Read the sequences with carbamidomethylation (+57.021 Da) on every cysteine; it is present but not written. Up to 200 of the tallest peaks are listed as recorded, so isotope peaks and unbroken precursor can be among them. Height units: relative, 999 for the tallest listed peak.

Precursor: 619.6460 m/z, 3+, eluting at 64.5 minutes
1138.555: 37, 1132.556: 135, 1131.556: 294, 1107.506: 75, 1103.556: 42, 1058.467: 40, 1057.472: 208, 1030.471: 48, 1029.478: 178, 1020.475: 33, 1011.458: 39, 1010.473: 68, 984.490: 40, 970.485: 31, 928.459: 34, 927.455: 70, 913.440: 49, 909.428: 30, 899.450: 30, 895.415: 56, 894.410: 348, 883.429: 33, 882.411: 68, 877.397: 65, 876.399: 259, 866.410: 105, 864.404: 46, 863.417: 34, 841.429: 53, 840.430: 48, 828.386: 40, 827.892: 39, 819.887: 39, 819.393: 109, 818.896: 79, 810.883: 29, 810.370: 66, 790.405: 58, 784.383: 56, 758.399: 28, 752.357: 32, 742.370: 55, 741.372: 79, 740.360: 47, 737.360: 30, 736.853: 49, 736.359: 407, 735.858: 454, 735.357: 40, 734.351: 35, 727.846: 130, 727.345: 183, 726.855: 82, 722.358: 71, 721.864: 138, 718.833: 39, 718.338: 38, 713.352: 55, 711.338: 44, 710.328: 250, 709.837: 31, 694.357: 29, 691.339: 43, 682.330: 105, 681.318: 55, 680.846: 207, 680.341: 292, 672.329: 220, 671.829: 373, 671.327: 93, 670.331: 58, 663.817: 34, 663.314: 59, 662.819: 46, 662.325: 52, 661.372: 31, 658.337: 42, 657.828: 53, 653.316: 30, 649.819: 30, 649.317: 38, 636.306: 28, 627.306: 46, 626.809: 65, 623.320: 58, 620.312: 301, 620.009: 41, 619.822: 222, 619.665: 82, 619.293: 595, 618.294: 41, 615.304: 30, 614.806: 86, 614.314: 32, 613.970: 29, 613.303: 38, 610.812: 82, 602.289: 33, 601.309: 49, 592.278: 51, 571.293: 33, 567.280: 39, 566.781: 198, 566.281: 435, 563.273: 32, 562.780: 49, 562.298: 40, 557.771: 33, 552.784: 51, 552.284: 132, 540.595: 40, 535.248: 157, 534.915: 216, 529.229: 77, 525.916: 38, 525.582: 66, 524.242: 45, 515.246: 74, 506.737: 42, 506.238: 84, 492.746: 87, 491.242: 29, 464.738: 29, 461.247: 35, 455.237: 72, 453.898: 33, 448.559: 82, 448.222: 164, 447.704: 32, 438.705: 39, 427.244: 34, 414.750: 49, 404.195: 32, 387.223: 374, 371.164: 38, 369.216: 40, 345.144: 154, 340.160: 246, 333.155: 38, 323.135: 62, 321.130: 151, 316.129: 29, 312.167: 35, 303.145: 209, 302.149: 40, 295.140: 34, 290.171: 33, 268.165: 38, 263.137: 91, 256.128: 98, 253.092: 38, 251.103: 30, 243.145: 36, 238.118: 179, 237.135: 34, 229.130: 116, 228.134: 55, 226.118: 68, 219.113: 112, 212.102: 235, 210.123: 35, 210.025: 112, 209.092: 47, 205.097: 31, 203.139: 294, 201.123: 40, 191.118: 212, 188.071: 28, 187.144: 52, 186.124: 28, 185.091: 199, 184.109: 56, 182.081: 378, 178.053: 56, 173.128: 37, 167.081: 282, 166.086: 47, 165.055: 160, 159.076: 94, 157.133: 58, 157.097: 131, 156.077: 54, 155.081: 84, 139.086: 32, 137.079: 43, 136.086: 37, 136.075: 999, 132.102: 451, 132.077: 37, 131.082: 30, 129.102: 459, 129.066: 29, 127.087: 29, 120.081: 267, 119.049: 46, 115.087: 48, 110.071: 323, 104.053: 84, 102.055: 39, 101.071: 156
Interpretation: AFNKTVEHGFPNQPSAL, confident
Formula: C84H125N23O25
Calculated monoisotopic mass: 1855.9217 Da
Error: -3.0 ppm
Bonds covered: 14 of 16
Measured neutral mass: 1855.916 Da
Ion assignments:
101.071	imm Q
102.055	imm E
110.071	imm H
120.081	imm F
132.102	y1
191.118	a2
203.139	y2
219.113	b2
238.118	internal-PSA-H2O
256.128	internal-PSA
290.171	y3
302.149	internal-GFP
316.129	b3-NH3
333.155	b3
340.160	internal-PNQ
369.216	y4-H2O
387.223	y4
461.247	b4
492.746	b9++
524.242	internal-PNQPS
557.771	b10-NH3++
562.298	b5
566.281	b10++
566.781	b10++ isotope
567.280	b10++ 2nd isotope
613.970	parent-NH3+++
614.806	b11++
615.304	b11++ isotope
661.372	b6
663.314	b12-NH3++
663.817	b12-NH3++ isotope
671.829	b12++
672.329	b12++ isotope
726.855	b13-H2O++
727.345	b13-NH3++
727.846	b13-NH3++ isotope
735.858	b13++
736.359	b13++ isotope
784.383	b14++
790.405	b7
818.896	b15-H2O++
819.393	b15-NH3++
863.417	b16++
913.440	y9-NH3
984.490	b9
1103.556	a10
1131.556	b10
1132.556	b10 isotope

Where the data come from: The biological material was derived from Homo sapiens. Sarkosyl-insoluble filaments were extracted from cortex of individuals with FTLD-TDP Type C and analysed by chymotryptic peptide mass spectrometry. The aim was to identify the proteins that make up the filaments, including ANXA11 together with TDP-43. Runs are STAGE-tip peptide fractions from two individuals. Sample conditions: material: prefrontal cortex, sarkosyl-insoluble filament extract; clinical group: FTLD-TDP type C; extract: sarkosyl-insoluble, chymotrypsin digest; fraction: 4. Cleaved with chymotrypsin. Instrument = Q Exactive Plus; fragmentation = HCD.